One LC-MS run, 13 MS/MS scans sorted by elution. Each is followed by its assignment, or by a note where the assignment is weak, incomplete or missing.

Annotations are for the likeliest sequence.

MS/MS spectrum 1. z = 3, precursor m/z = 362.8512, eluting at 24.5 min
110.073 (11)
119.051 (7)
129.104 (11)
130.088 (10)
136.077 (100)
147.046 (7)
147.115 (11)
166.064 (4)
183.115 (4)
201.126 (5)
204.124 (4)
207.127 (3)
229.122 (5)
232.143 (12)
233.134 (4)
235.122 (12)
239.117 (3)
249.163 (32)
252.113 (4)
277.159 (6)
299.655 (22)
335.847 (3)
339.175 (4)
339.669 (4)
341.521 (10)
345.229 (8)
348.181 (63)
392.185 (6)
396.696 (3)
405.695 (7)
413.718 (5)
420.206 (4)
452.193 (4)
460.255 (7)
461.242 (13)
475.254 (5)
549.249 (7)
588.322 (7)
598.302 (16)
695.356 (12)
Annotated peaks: 136.077: imm. Y; 348.181: y6^2; 249.163: a2; 299.655: y5^2; 598.302: y5; 461.242: y4; 695.356: y6; 235.122: int(PH); 147.115: y1; 129.104: y1-H2O; 110.073: imm. H; 130.088: y1-NH3; 549.249: int(PHNAE); 405.695: y7^2; 277.159: b2; 392.185: b3; 201.126: int(ID-CO); 229.122: int(ID); 339.669: y6-NH3^2; 452.193: int(HNAE); 252.113: int(HN); 420.206: int(PHNA); 339.175: y6-H2O^2; 207.127: int(PH-CO)
Likeliest peptide: YIDPHNAEK, near certain, 99%

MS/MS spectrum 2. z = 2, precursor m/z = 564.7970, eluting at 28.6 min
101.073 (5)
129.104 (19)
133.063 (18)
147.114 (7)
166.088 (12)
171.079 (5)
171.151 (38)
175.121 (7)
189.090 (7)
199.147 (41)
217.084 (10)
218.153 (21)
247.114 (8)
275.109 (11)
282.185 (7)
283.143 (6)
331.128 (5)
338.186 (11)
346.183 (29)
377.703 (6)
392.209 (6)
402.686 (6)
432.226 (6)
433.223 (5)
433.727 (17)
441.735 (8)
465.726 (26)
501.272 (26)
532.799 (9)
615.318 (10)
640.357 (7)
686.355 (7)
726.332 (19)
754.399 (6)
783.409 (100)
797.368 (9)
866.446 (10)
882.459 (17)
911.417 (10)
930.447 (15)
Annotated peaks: 783.409: y8; 199.147: b2; 171.151: a2; 346.183: b3; 501.272: y5; 465.726: y9^2; 218.153: y2; 129.104: y1-H2O; 433.727: y9-CH4SO^2; 930.447: y9; 615.318: y6; 866.446: y9-CH4SO; 532.799: parent-CH4SO^2; 247.114: int(VM[+15.9949]); 686.355: y7; 282.185: b3-CH4SO; 147.114: y1; 283.143: int(PAN); 392.209: y8^2
Likeliest peptide: VVM[+15.9949]PANPADAK, near certain, 99%

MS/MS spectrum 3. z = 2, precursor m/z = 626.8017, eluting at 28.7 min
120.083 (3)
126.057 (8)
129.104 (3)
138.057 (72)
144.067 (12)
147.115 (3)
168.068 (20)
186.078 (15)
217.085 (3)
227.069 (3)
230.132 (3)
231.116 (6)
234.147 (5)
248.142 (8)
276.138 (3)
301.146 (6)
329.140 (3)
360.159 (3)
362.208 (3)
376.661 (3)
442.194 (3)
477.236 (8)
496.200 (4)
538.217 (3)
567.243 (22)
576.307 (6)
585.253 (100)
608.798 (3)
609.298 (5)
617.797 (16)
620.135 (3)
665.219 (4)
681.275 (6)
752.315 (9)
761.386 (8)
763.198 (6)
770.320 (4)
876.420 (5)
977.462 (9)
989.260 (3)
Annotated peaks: 617.797: parent-H2O^2; 977.462: y9; 248.142: a2; 761.386: y7; 477.236: y4; 576.307: y5; 876.420: y8; 234.147: y2; 129.104: y1-H2O; 362.208: y3; 360.159: b3-NH3; 147.115: y1; 120.083: imm. F; 276.138: b2
Likeliest peptide: QFTDGQVDQSK, near certain, 99%

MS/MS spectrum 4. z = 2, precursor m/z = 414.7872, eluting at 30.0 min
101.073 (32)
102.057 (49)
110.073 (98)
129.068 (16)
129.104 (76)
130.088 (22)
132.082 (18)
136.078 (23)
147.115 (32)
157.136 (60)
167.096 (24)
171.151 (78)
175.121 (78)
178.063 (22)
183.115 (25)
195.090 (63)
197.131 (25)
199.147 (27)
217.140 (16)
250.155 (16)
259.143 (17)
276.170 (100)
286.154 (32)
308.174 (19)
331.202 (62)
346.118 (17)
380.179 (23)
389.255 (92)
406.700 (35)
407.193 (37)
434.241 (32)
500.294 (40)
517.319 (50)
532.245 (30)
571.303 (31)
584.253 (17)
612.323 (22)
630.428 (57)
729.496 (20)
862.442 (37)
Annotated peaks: 171.151: a2; 129.104: y1-H2O; 630.428: y5; 102.057: imm. E; 147.115: y1; 199.147: b2; 130.088: y1-NH3; 729.496: y6
Likeliest peptide: VVEIIKK, toss-up, 45%; else VVEILKK, toss-up, 45%

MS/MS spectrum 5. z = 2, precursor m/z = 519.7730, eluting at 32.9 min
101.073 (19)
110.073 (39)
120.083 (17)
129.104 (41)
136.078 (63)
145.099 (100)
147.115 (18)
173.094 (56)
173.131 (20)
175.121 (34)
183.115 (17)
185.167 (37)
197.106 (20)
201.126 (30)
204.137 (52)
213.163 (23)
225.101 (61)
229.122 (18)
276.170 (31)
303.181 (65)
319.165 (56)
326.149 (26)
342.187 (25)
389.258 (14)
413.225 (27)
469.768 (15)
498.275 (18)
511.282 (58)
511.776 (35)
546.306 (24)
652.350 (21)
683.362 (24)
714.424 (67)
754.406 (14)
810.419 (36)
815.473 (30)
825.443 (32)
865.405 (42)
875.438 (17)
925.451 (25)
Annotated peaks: 810.419: y7; 175.121: y1; 201.126: a2; 925.451: y8; 652.350: y5; 101.073: imm. Q; 229.122: b2; 120.083: imm. F
Likeliest peptide: LDGTTQTFR, very likely, 90%

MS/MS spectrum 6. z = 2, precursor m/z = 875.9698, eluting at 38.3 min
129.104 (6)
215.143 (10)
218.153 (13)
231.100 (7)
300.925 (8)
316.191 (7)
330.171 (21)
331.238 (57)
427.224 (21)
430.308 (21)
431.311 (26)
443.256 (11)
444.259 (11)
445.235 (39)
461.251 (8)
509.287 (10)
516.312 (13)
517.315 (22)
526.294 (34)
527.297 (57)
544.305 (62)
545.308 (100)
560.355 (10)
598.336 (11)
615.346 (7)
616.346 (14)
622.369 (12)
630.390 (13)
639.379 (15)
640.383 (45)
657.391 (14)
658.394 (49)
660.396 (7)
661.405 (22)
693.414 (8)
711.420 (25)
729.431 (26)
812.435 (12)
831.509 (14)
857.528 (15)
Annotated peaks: 331.238: y3; 218.153: y2; 630.390: y6
Likeliest peptide: QAAQSQGQPQPEGILAK, toss-up, 60%; else other, toss-up, 40%

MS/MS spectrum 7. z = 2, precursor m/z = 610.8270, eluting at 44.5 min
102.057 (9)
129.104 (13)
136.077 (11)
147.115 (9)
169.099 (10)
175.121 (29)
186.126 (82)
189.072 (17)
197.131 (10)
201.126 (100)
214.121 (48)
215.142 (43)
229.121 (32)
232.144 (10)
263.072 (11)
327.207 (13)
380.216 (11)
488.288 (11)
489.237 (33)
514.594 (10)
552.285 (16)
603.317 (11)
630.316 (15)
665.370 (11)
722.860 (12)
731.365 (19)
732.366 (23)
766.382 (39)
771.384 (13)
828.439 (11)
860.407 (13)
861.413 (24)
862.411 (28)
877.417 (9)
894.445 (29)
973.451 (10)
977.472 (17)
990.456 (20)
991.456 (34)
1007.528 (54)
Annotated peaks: 186.126: a2; 1007.528: y8; 214.121: b2; 766.382: y6; 175.121: y1; 894.445: y7; 327.207: b3; 488.288: y4; 603.317: y5; 136.077: imm. Y; 877.417: y7-NH3
Likeliest peptide: NVLQYDDVVR, near certain, 99%

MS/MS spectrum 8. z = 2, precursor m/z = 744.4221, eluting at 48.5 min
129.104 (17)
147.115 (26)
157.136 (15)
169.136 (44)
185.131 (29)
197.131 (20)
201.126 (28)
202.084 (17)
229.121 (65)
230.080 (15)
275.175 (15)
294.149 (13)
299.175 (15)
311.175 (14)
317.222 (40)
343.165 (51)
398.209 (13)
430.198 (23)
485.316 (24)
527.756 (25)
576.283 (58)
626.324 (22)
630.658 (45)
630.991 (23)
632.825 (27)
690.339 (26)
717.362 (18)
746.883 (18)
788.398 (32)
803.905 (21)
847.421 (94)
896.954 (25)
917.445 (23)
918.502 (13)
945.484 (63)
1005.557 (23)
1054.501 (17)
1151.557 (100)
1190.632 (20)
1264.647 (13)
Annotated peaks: 185.131: b2; 147.115: y1; 485.316: y5; 1005.557: y10; 1190.632: y12; 129.104: y1-H2O; 275.175: y3; 157.136: a2
Likeliest peptide: LAIGQSTFNAPIAGK, very likely, 90%
Probable co-eluting peptide: LDNPVSNLDLPHEAGNNDGLK/3 at m/z 744.71, with 229.121: b2; 317.222: y3; 343.165: b3; 626.324: b6; 717.362: y7; 788.398: y8; 917.445: y9; 1054.501: y10; 1151.557: y11; 1264.647: y12

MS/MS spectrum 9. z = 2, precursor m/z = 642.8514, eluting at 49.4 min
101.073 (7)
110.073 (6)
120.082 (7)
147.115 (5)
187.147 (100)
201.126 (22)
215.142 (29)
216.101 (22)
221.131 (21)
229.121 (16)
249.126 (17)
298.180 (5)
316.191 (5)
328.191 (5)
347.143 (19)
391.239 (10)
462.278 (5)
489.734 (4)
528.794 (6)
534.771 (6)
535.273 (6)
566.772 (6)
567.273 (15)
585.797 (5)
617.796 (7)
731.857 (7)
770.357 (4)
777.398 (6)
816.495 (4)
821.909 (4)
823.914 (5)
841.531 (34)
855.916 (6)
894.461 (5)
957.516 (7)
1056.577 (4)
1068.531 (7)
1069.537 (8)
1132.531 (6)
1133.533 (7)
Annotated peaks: 201.126: a2; 229.121: b2; 391.239: y3; 120.082: imm. F; 957.516: y8; 110.073: imm. H; 528.794: y9^2; 462.278: y4; 147.115: y1; 328.191: b3; 894.461: b8; 1056.577: y9
Likeliest peptide: DIVMNHLAPFK, near certain, 99%

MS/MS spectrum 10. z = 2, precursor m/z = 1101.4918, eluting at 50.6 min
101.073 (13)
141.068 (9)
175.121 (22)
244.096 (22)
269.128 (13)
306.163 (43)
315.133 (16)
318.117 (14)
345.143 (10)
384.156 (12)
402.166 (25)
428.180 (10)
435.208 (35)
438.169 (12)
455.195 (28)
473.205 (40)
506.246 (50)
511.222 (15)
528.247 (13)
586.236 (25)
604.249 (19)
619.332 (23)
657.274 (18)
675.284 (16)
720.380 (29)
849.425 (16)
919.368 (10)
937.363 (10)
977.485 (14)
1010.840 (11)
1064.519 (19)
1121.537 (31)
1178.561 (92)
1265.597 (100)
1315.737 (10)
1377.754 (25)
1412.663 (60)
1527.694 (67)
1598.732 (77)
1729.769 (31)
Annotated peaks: 1265.597: y12; 1178.561: y11; 1598.732: y15; 1527.694: y14; 1412.663: y13; 506.246: y4; 306.163: y2; 473.205: b5; 435.208: y3; 1729.769: y16; 1121.537: y10; 720.380: y6; 455.195: b5-H2O; 586.236: b6-H2O; 402.166: b4; 619.332: y5; 244.096: int(QD); 175.121: y1; 1064.519: y9; 604.249: b6; 657.274: b7-H2O; 849.425: y7; 675.284: b7; 315.133: int(QDA); 318.117: int(DAM); 977.485: y8; 101.073: imm. Q; 269.128: b3-H2O; 384.156: b4-H2O; 345.143: int(TQD); 919.368: b9-H2O; 141.068: b2-H2O
Likeliest peptide: GTQDAMADFSGGSQETLAEMR, near certain, 99%

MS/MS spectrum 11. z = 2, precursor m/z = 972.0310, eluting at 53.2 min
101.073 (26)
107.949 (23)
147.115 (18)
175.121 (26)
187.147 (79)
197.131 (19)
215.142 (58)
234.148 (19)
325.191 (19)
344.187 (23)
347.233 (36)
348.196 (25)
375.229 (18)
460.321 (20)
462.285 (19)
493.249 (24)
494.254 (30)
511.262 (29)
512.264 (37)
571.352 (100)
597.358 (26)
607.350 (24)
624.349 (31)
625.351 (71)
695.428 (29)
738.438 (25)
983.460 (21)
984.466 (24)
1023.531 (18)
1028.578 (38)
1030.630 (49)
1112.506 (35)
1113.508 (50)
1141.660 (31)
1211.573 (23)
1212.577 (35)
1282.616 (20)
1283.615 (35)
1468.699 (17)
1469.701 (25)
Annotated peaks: 571.352: y5; 187.147: a2; 215.142: b2; 1028.578: y9; 1141.660: y10; 101.073: imm. Q; 344.187: int(ETL); 325.191: b3-H2O; 197.131: b2-H2O; 375.229: y3; 147.115: y1
Likeliest peptide: LTQSGSDIINETLPVVEK, very likely, 90%

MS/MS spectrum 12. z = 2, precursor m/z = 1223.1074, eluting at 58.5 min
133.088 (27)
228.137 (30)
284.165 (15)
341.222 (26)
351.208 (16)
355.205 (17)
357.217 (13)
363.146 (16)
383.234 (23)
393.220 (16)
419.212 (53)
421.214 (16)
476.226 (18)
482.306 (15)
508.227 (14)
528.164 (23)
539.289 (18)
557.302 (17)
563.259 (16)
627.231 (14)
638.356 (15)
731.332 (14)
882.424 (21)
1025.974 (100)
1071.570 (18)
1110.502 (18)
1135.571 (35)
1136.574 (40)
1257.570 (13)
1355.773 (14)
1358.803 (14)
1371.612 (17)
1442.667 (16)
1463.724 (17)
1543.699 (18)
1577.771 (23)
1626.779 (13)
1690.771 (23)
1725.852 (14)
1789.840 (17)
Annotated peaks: 419.212: y3; 383.234: int(PSVV); 1690.771: y14; 539.289: b6-H2O; 1110.502: y9; 1543.699: y13; 1371.612: y11; 557.302: b6; 1789.840: y15; 638.356: b7-H2O; 482.306: int(PSVVV); 284.165: int(PSV); 1725.852: y15-CH4SO; 1626.779: y14-CH4SO; 1257.570: y10
Likeliest peptide: TTAPSVVVFTANFGDDYQLPM[+15.9949]R, very likely, 90%

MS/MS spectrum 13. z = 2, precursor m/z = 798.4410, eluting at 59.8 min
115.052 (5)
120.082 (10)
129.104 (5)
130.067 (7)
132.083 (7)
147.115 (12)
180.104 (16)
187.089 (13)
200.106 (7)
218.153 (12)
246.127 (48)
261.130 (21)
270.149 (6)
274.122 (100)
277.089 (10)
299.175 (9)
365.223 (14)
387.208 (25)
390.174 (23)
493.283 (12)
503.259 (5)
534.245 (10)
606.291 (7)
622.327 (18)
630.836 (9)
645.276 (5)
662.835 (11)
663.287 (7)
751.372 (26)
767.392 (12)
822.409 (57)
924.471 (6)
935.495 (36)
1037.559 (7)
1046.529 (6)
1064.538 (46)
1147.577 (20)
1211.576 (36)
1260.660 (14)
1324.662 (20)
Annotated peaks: 147.115: y1; 120.082: imm. F; 299.175: b3; 1037.559: y8; 200.106: b2; 924.471: y7; 129.104: y1-H2O
Likeliest peptide: QAVFIISQQWFTK, very likely, 90%
Probable co-eluting peptide: SWLM[+15.9949]ELAEEQFAK/2 at m/z 799.39, with 218.153: y2; 274.122: b2; 365.223: y3; 387.208: b3; 493.283: y4; 534.245: b4; 622.327: y5; 663.287: b5; 751.372: y6; 822.409: y7; 935.495: y8; 1064.538: y9; 1211.576: y10; 1324.662: y11

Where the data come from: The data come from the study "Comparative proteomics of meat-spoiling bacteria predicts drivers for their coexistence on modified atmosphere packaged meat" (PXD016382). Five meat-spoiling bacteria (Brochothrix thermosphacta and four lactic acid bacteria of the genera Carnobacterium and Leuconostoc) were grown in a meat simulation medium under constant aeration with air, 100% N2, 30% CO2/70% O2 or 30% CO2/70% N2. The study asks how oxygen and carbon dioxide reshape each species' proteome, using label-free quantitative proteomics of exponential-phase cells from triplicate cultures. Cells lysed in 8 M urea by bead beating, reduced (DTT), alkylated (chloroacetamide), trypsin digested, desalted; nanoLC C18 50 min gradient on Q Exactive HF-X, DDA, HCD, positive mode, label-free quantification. Sample details: material: bacterial cells; medium: meat simulation medium; time: exponential growth phase. The proteins were cleaved with trypsin. Instrument: Q Exactive HF-X (fragmentation by HCD).